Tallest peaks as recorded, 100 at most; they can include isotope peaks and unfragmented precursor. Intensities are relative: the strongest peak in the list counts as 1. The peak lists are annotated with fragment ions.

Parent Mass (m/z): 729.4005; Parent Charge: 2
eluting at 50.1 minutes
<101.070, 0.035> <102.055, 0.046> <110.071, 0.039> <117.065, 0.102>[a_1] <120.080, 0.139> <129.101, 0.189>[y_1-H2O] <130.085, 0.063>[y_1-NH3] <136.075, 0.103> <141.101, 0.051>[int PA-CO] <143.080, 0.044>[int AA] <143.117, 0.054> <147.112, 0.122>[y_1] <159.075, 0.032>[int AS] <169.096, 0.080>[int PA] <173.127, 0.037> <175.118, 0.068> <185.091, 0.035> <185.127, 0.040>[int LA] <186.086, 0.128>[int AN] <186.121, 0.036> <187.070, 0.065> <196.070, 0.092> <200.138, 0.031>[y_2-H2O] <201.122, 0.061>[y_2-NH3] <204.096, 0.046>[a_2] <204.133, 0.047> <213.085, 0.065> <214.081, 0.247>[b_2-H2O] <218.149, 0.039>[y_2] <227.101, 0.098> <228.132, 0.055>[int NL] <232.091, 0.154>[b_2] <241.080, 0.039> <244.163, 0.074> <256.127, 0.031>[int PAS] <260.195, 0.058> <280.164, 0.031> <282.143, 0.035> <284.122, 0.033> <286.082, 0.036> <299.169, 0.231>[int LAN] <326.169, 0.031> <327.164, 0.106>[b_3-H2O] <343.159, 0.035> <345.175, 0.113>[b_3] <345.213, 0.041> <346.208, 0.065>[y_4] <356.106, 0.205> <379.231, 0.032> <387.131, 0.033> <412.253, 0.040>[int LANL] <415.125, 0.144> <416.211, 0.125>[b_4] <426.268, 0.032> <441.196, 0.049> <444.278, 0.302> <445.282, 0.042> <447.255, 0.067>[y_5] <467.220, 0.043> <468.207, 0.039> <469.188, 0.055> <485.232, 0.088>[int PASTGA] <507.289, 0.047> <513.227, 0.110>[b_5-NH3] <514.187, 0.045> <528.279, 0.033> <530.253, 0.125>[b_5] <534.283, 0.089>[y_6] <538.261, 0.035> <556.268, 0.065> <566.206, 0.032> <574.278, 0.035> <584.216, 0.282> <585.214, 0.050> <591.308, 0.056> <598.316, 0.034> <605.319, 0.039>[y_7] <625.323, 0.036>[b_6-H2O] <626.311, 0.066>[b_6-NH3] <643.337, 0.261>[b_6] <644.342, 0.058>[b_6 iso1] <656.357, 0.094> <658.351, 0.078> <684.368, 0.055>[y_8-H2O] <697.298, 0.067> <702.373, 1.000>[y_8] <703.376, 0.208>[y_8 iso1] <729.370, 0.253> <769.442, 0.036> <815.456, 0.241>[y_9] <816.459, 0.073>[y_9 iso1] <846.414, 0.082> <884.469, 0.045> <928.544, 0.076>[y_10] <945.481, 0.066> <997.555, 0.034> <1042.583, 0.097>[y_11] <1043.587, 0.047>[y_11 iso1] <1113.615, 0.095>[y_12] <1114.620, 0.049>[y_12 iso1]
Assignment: (+57.02)-SSLANLIPASTGAAK (favoured)
Neutral mass: 1456.786 Da

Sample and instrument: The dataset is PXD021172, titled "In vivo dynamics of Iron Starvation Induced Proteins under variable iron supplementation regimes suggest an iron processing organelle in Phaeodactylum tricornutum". The sample is from Phaeodactylum tricornutum. Conditions of this sample: material: cells. The protease used was trypsin. The mass spectrometer used for acquisition was Q Exactive Plus.